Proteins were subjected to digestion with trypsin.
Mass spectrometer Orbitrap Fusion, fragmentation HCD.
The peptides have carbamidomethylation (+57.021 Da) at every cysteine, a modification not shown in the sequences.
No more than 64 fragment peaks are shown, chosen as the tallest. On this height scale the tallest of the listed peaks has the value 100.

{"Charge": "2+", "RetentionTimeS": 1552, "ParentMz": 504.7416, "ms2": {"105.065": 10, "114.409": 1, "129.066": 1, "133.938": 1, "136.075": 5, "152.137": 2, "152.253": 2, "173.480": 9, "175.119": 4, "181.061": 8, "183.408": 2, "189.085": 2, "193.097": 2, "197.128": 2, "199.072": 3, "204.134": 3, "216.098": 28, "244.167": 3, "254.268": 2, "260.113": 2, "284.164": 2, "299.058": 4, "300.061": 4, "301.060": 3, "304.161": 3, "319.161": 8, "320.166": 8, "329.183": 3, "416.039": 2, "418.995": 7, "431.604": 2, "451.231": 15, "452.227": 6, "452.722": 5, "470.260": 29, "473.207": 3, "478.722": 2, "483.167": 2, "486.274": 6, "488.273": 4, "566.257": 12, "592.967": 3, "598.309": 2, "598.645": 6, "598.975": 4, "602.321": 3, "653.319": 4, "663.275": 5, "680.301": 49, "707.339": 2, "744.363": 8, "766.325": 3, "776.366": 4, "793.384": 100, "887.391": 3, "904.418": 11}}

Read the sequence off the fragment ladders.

The neutral mass calculated from the precursor m/z 504.7416 and charge 2+ is 1007.469 Da.

Start at 19.018 (water plus a proton) and follow the y series from the C-terminus:
y1 175.119: +156.101 = R
y2 304.161: +129.042 = E
y3 451.231: +147.070 = F
y4 566.257: +115.026 = D
y5 680.301: +114.044 = N
y6 793.384: +113.083 = L/I
Between the last y ion and the whole peptide (MH+): 215.09 = a mass that would fit N + T, or Q + S

The b ladder begins at 1.007 (a proton) and is read from the N-terminus:
b2 216.098: +215.091 = a mass that would fit N + T, or Q + S
b3 329.183: +113.085 = L/I

These steps get as far as [gap 215.091]LNDFER, leaving the gaps open. Read L as L or I.

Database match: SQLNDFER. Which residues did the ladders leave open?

Gap 215.091 -> SQ (215.091)
Calculated mass 1007.467 Da; observed 1007.469 Da.

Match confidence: 99%
Marked peaks:
- 175.119: y1
- 199.072: b2-NH3
- 216.098: b2
- 304.161: y2
- 329.183: b3
- 451.231: y3
- 566.257: y4
- 663.275: y5-NH3
- 680.301: y5
- 793.384: y6
- 904.418: y7-NH3